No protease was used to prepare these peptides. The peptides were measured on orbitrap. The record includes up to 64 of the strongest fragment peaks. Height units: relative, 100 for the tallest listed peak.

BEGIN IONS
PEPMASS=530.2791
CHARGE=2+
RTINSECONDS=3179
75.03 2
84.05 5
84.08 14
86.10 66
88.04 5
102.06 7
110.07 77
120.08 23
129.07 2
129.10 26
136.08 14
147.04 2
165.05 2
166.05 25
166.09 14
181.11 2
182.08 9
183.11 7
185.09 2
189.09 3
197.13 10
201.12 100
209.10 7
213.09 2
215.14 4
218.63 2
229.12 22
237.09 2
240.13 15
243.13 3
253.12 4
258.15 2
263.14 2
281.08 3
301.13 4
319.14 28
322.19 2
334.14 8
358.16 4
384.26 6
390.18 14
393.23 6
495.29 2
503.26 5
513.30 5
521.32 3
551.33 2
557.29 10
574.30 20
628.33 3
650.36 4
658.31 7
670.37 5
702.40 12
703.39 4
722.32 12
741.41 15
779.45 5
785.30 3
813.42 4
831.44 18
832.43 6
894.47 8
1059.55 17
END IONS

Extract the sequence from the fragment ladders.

Converting the precursor at m/z 530.2791 (2+) to neutral mass gives 1058.544 Da.

The y ions, taken from the C-terminus, build up from water plus a proton (19.018):
y1 182.08: +163.06 = Y
y2 319.14: +137.06 = H
y3 390.18: +71.04 = A
y4 503.26: +113.08 = L/I
y5 574.30: +71.04 = A
y6 702.40: +128.10 = K
y7 831.44: +129.04 = E
Subtract the last y ion from the whole peptide (MH+): 228.11 = possibly D + L/I, or E + V, or M + P

Reading the b ions from the N-terminus, with a proton (1.007) as the start:
b2 229.12: +228.11 = possibly D + L/I, or E + V, or M + P
b3 358.16: +129.04 = E
b5 557.29: +199.13 = possibly A + K
b7 741.41: +184.12 = possibly A + L/I
Subtract the last b ion from the whole peptide (MH+, less water): 300.13 = possibly H + Y, or N + W

Putting the steps together: [228.11]EKALAHY. This is not a full sequence. Leu and Ile weigh the same, so both are written L.

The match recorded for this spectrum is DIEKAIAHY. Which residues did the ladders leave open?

The gap of 228.11 is DI, calculated 228.111.
Calculated mass 1058.540 Da; observed 1058.544 Da.

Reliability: firm
Annotated peaks:
182.08,y1
319.14,y2
390.18,y3
503.26,y4
574.30,y5
702.40,y6
831.44,y7
229.12,b2
358.16,b3
557.29,b5
741.41,b7
301.13,y2-H2O
813.42,y7-H2O
88.04,a1
201.12,a2
1059.55,precursor
181.11,int AH-CO
209.10,int AH
215.14,int IE-CO
240.13,int EK-H2O
243.13,int IE
258.15,int EK
322.19,int IAH
384.26,int KAIA
393.23,int AIAH
84.05,imm. E-H2O
84.08,imm. K-NH3
86.10,imm. L/I
102.06,imm. E
110.07,imm. H
136.08,imm. Y